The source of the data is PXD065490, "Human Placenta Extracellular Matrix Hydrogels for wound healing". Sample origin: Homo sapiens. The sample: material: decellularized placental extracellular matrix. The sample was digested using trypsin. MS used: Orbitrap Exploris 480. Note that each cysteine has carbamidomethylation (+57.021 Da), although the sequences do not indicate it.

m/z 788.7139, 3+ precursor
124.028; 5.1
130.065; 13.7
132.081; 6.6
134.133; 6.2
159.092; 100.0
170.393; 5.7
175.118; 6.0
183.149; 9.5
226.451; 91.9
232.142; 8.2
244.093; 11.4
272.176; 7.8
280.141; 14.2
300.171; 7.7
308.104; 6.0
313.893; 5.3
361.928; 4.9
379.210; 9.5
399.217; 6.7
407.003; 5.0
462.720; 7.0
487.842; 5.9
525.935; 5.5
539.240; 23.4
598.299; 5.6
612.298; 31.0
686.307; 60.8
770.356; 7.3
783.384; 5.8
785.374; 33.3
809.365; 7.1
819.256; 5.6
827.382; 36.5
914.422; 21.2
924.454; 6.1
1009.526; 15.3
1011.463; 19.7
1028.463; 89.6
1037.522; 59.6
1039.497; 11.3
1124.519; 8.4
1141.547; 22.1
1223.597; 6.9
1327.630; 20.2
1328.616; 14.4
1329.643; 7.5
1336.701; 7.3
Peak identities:
y_1: 175.118
y_2: 232.142
y_3: 379.210
y_4: 539.240
y_5: 686.307
y_6: 785.374
y_7: 914.422
y_8: 1028.463
y_9: 1141.547
y_10: 1327.630
b_3: 280.141
b_6: 612.298
b_8: 770.356
b_9: 827.382
b_10(2+): 462.720
b_11: 1037.522
b_12: 1223.597
b_13: 1336.701
y_9-NH3: 1124.519
b_9-H2O: 809.365
a_11: 1009.526
int. NE: 244.093
int. IW-CO: 272.176
int. IW: 300.171
int. FC: 308.104
immonium W: 159.092
Best hit: AAHFGQGTGPIWLNEVFCFGR, 99%
Elemental formula: C109H154N30O28S
Monoisotopic mass: 2363.1270 Da
Precursor error: -3.0 ppm
Protein match: Macrophage scavenger receptor types I and II (MSR1, P21757)
Protein positions: 402-422
Protein's organism: Homo sapiens
Observed mass: 2363.120 Da
Stretches of unproven order: A1-H3, F4-Q6, G7-T8